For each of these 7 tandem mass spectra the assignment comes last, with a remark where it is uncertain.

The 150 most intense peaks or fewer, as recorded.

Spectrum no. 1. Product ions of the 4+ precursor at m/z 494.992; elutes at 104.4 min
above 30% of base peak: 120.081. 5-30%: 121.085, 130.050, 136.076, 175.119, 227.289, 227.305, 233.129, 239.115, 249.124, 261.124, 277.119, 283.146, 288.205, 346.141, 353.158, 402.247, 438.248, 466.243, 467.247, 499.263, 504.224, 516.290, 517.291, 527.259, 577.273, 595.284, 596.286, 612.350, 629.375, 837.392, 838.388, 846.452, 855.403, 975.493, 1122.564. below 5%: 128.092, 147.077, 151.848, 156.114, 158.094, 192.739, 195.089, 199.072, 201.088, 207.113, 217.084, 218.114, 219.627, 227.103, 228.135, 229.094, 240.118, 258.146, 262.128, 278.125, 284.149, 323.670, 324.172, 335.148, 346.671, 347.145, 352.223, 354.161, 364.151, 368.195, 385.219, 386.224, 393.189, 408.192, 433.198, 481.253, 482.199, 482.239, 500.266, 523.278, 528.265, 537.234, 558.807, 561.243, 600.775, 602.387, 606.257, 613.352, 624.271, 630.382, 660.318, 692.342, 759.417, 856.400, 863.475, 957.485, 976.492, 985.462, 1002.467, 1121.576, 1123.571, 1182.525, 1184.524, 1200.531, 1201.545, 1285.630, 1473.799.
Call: no reliable match

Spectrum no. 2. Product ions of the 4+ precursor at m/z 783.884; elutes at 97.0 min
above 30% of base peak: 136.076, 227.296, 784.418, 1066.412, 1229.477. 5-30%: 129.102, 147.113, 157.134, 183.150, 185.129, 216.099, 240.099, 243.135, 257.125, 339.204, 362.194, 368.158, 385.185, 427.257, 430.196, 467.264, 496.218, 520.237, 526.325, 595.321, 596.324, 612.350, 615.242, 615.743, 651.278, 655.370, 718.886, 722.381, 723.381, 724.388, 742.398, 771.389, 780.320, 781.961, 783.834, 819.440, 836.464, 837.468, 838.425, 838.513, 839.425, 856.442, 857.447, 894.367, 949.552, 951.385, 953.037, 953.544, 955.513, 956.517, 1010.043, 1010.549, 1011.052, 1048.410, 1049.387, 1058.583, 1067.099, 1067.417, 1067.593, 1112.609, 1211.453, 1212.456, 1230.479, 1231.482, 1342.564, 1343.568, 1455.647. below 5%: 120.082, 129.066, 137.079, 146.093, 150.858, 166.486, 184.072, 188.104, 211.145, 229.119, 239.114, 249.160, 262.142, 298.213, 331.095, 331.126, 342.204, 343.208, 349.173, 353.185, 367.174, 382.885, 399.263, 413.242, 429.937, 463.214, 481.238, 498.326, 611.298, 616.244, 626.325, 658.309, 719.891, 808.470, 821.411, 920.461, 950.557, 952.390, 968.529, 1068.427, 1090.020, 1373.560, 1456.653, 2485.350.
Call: ALLEVESNVPIQQQQLLYN(+0.98)GNEMGNSDK
Certainty: 99%
Molecular formula: C133H214N36O49S
Interpreted peaks:
y1-H2O 129.102
imm(Y) 136.076
imm(Y) isotope 137.079
y1 147.113
a2 157.134
internal PI-CO 183.150
b2 185.129
internal PI 211.145
internal EV 229.119
internal LE 243.135
internal QQ 257.125
y2 262.142
b3 298.213
internal ESN 331.126
internal PIQ 339.204
internal LEV 342.204
y3 349.173
internal QQQ 385.185
a4 399.263
b4 427.257
internal VESN 430.196
y4 463.214
internal PIQQ 467.264
a5 498.326
y5 520.237
b5 526.325
internal PIQQQ 595.321
internal PIQQQ isotope 596.324
y11^2+ 615.242
y11^2+ isotope 615.743
y11^2+ 2nd isotope 616.244
y6 651.278
b6 655.370
internal PIQQQQ 723.381
internal PIQQQQ isotope 724.388
b7 742.398
y7 780.320
b8-H2O 838.425
b8-NH3 839.425
b8 856.442
b8 isotope 857.447
y8 894.367
y9 951.385
y9 isotope 952.390
b9 955.513
b9 isotope 956.517
y10-H2O 1048.410
y10-NH3 1049.387
y10 1066.412
y10 isotope 1067.417
y10 2nd isotope 1068.427
y11-NH3 1212.456
y11 1229.477
y11 isotope 1230.479
y11 2nd isotope 1231.482
y12 1342.564
y12 isotope 1343.568
y13 1455.647
y13 isotope 1456.653

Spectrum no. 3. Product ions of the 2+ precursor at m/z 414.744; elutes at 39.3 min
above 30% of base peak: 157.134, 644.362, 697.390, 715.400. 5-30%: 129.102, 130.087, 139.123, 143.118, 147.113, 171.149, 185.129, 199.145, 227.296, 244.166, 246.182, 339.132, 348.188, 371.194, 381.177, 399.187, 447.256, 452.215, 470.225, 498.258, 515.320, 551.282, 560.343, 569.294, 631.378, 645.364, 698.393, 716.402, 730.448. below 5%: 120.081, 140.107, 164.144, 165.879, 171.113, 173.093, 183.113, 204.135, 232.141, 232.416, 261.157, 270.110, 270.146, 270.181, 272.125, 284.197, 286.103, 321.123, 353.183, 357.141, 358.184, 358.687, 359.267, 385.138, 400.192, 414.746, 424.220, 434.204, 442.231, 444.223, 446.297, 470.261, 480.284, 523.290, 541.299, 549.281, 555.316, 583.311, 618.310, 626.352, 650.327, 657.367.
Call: IAES(-18.01)SLVK
Certainty: 70%
Other possibilities: IAE(-18.01)SSLVK [15%]; IAESS(-18.01)LVK [5%]
Interpreted peaks for the leading candidate:
y1-H2O 129.102
y1-NH3 130.087
y1 147.113
a2 157.134
b2 185.129
y2 246.182
internal AES(-18.01) 270.110
internal S(-18.01)SL 270.146
internal ES(-18.01)S 286.103
internal AES(-18.01)S 357.141
y3 359.267
internal ES(-18.01)SL 399.187
internal ES(-18.01)SL isotope 400.192
precursor^2+ 414.746
a5 442.231
y4 446.297
b5-H2O 452.215
b5 470.225
y5 515.320
a6 555.316
b6 583.311
y6-H2O 626.352
y6 644.362
y6 isotope 645.364
y7-H2O 697.390
y7-H2O isotope 698.393
y7 715.400
y7 isotope 716.402

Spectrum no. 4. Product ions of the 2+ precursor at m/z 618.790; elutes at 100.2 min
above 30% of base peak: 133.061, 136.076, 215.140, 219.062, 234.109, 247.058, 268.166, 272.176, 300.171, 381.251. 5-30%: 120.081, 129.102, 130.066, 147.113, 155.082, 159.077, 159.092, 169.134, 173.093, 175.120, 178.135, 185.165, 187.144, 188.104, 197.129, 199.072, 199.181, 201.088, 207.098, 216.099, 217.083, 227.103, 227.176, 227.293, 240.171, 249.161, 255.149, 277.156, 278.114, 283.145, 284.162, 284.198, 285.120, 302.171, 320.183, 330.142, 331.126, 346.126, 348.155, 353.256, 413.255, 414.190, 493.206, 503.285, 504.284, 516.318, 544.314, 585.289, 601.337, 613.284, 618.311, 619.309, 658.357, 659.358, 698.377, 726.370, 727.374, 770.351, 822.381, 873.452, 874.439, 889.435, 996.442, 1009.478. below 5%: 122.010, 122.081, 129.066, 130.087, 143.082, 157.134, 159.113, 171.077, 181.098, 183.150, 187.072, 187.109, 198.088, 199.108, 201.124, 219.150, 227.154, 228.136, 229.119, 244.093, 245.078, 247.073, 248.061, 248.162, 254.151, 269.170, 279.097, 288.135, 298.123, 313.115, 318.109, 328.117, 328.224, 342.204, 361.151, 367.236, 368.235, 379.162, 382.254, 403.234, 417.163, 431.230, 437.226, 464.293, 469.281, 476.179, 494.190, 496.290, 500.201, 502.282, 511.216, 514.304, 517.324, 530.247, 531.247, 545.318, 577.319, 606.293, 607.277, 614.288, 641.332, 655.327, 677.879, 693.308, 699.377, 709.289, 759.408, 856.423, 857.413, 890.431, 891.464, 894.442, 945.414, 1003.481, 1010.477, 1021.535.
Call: C(+45.99)PVPGILYNTN
Certainty: 99%
Molecular formula: C54H85N13O16S2
Interpreted peaks:
a1 122.010
y1 133.061
imm(Y) 136.076
y2-H2O 216.099
y2-NH3 217.083
a2 219.062
y2 234.109
b2 247.058
b2 isotope 248.061
internal VPG 254.151
internal PGI 268.166
internal PGI isotope 269.170
internal GIL 284.198
b3-H2O 328.117
y3-H2O 330.142
y3-NH3 331.126
b3 346.126
y3 348.155
internal YNT-H2O 361.151
internal VPGI 367.236
internal YNT 379.162
internal PGIL 381.251
internal PGIL isotope 382.254
y4-H2O 493.206
y4-NH3 494.190
b5 500.201
internal ILYN 504.284
y4 511.216
internal PGILY 544.314
internal PGILY isotope 545.318
a6 585.289
y5-H2O 606.293
y5-NH3 607.277
b6 613.284
b6 isotope 614.288
internal PGILYN 658.357
internal PGILYN isotope 659.358
a7 698.377
a7 isotope 699.377
b7 726.370
b7 isotope 727.374
y8-H2O 873.452
y8-NH3 874.439
b8 889.435
b8 isotope 890.431
y8 891.464
b9 1003.481

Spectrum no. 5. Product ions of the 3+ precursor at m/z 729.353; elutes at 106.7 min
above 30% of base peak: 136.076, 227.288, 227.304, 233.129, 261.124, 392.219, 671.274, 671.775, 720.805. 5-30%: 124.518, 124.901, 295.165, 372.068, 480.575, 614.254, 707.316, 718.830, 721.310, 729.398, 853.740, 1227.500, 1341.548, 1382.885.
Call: M(+15.99)TEVNRSDYDNVIGALPYL
Certainty: 90%
Molecular formula: C95H148N24O33S
Interpreted peaks:
imm(Y) 136.076
y2 295.165
y3 392.219
b10^2+ 614.254
b11^2+ 671.274
b11^2+ isotope 671.775
b12^2+ 720.805
b12^2+ isotope 721.310
b10 1227.500
b11 1341.548

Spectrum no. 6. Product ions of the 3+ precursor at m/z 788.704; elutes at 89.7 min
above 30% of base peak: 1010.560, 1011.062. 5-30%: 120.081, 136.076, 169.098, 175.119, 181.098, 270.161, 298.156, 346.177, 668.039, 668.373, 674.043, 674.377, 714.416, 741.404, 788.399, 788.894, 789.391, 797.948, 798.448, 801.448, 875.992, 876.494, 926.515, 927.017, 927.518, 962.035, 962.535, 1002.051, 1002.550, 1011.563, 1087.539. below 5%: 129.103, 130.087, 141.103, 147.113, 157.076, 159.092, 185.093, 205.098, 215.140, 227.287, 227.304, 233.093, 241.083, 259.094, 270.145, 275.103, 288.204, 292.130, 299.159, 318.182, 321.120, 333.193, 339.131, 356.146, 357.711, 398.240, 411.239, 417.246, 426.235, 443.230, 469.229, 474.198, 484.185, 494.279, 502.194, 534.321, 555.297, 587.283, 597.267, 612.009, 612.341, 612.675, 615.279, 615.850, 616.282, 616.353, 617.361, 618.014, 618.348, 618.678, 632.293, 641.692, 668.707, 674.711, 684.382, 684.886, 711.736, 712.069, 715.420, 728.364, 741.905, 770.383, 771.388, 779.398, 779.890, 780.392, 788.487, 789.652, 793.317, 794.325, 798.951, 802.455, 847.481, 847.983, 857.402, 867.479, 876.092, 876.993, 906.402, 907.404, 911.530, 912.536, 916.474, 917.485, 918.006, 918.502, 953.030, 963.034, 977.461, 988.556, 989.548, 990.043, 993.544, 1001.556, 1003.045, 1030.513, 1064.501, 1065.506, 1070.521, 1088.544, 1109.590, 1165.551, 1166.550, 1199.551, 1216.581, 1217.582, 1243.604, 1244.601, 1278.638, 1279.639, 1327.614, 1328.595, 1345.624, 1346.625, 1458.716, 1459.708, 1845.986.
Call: YQPDGS(-18.01)YLIEEGNDSPSLELR
Certainty: 45%
Other possibilities: YQPD(-18.01)GSYLIEEGNDSPSLELR [40%]
Interpreted peaks for the leading candidate:
imm(Y) 136.076
y1 175.119
b2-NH3 275.103
y2 288.204
b2 292.130
y6^2+ 357.711
y3 417.246
y5 617.361
y6 714.416
y6 isotope 715.420
b7 793.317
b7 isotope 794.325
y7 801.448
y7 isotope 802.455
b8 906.402
b8 isotope 907.404
y8 916.474
y8 isotope 917.485
y9 1030.513
y10-NH3 1070.521
y10 1087.539
y10 isotope 1088.544
y11-NH3 1199.551
y11 1216.581
y11 isotope 1217.582
y12-H2O 1327.614
y12-NH3 1328.595
y12 1345.624
y12 isotope 1346.625
y13 1458.716
y13 isotope 1459.708

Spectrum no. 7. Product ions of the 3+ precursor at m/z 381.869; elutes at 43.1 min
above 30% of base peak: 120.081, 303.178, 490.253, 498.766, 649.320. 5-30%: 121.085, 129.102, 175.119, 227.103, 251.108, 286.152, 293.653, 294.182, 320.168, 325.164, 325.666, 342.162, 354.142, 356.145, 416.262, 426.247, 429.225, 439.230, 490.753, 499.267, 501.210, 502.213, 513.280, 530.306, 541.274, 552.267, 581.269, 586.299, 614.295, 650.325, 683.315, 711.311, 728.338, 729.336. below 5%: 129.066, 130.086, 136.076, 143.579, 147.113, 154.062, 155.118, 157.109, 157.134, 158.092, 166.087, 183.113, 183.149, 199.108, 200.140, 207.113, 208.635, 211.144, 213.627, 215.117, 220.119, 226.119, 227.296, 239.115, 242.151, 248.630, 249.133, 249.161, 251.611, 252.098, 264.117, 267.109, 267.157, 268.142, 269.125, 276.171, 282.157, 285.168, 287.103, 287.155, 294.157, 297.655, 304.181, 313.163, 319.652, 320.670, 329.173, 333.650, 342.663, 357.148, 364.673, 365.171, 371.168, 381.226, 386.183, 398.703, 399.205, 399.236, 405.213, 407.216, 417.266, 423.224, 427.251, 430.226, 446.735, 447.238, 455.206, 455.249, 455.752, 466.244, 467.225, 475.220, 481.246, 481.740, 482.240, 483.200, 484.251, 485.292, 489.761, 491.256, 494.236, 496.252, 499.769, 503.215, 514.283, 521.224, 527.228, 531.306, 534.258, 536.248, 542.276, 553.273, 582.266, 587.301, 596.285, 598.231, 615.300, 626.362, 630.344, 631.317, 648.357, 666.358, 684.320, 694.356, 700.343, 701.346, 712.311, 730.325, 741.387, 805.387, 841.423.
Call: not identified

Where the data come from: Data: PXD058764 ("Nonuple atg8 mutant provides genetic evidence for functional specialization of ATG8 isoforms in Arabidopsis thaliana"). Sample origin: Arabidopsis thaliana. Sample conditions: strain: Col-0; material: seedlings, 7-day-old; extract: streptavidin pull-down of biotinylated proteins, on-bead trypsin digest. Protein digestion was performed with trypsin. Acquisition: HCD on Orbitrap Exploris 480.